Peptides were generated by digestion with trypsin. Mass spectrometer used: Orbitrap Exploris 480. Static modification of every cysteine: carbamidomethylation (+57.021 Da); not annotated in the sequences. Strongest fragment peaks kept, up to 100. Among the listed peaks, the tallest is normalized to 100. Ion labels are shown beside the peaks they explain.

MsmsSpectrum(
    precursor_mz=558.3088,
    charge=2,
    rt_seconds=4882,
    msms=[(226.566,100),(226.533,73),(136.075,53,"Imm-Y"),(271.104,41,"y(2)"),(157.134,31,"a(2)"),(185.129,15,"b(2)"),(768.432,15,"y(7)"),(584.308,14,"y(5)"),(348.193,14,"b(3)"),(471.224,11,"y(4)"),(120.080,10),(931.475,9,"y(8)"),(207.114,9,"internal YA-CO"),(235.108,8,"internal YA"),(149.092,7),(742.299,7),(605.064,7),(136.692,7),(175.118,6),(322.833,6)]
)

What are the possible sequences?
1) ALYALLSLHD - 99%

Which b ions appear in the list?
b2 and b3.

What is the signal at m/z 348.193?
m/z 348.193 is identified as b(3), representing the first 3 residues (ALY), charge 1+.

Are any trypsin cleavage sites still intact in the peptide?
Zero.

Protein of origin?
Glycoside hydrolase family 92 protein (FOMPIDRAFT_62080, S8F5G2, Fomitopsis schrenkii), residues 369 to 378.